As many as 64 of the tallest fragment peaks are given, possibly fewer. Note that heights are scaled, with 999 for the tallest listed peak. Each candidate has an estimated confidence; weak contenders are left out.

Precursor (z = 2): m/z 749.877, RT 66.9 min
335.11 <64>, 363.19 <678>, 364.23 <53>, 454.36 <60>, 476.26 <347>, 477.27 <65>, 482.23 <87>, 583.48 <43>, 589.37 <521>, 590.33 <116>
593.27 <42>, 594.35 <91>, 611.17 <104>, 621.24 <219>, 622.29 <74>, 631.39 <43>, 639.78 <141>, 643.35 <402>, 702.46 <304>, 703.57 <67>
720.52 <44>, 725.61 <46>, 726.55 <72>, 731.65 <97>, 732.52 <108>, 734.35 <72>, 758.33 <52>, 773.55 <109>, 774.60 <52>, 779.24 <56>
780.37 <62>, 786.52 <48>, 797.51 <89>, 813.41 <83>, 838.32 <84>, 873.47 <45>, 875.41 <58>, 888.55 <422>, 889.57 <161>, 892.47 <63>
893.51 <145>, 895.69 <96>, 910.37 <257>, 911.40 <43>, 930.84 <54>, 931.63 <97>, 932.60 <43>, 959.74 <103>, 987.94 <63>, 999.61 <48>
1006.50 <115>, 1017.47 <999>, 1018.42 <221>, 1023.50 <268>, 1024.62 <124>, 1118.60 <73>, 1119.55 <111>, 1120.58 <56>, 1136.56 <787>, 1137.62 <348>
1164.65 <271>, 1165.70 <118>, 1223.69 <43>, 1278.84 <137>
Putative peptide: GYNFEDAILISEK
How sure: 99%
Next best: none
Elemental formula: C68H103N15O23; Calculated monoisotopic mass: 1497.7351 Da; Explained intensity: 77%; Order not fixed by the main ion series: G1-Y2, E12-K13
Fragment assignments: {"b3": 335.11, "y3": 363.19, "y3 iso1": 364.23, "a4": 454.36, "y4": 476.26, "y4 iso1": 477.27, "b4": 482.23, "y5": 589.37, "y5 iso1": 590.33, "b5-H2O": 593.27, "b5-NH3": 594.35, "b5": 611.17, "y11^2+": 639.78, "y6": 702.46, "y6 iso1": 703.57, "y7": 773.55, "y7 iso1": 774.60, "b7-H2O": 779.24, "b7-NH3": 780.37, "y8": 888.55, "y8 iso1": 889.57, "b8-H2O": 892.47, "b8": 910.37, "b8 iso1": 911.40, "y9-H2O": 999.61, "b9-NH3": 1006.50, "y9": 1017.47, "y9 iso1": 1018.42, "b9": 1023.50, "b9 iso1": 1024.62, "b10-H2O": 1118.60, "b10-NH3": 1119.55, "b10-NH3 iso1": 1120.58, "b10": 1136.56, "b10 iso1": 1137.62, "y10": 1164.65, "y10 iso1": 1165.70, "b11": 1223.69, "y11": 1278.84}

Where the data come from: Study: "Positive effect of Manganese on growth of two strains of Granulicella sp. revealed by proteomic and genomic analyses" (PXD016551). Sample origin: Granulicella sp. Sample details: strain: WH15; genome: CP042596; material: cells (cytosolic protein extract); time: day 4 of growth; medium: PSYL5 medium. The digesting enzyme was trypsin. Recorded with CID fragmentation (instrument: LTQ Orbitrap Velos). The fragment scans are low resolution (about ±0.5 m/z).